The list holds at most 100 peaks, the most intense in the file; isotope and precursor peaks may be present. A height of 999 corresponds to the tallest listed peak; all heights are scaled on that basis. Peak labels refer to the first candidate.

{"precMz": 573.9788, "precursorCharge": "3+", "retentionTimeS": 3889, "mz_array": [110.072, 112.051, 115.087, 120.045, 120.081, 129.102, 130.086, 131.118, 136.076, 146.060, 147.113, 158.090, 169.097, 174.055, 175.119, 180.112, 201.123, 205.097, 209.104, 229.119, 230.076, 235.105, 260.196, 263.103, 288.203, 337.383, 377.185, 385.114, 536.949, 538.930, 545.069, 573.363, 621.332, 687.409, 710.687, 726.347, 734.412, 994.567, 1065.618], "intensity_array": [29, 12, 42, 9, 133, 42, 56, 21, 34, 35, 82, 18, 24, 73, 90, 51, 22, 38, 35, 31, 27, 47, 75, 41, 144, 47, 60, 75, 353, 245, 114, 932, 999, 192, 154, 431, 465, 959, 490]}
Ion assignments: 175.119 is y(1)+; 288.203 is y(2)+; 621.332 is y(5)+; 734.412 is y(6)+; 994.567 is y(8)+; 1065.618 is y(9)+; 726.347 is b(7)+; 158.090 is y(1)-NH3+; 115.087 is a(2)+; 205.097 is internal GF; 209.104 is internal HA; 235.105 is internal DF-CO; 263.103 is internal DF; 110.072 is immonium H; 120.081 is immonium F
Best match: AADFIHAFLLGFEIR
Chance of being right: 0.90
Theoretical neutral mass: 1718.9144 Da
Mass error: +0.1 ppm
Matched intensity: 59%
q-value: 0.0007
Protein: K Homology domain-containing protein (PPAR00522_LOCUS13757, A0A7S0V6H5)
Observed mass: 1718.915 Da
Order not shown by the fragments: A1-H6, F8-L9, G11-E13

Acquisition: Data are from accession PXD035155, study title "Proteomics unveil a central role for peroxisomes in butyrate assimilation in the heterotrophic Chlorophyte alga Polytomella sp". Taxonomy: Polytomella sp. SAG 198.80. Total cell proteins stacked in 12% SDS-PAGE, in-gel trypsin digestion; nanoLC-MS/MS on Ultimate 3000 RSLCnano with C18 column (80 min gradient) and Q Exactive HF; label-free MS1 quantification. Experimental condition: strain: SAG 198.80; material: cells; medium: HAP medium with acetate (1 gC/L); time: exponential growth phase. The proteins underwent trypsin digestion. Spectra from Q Exactive HF.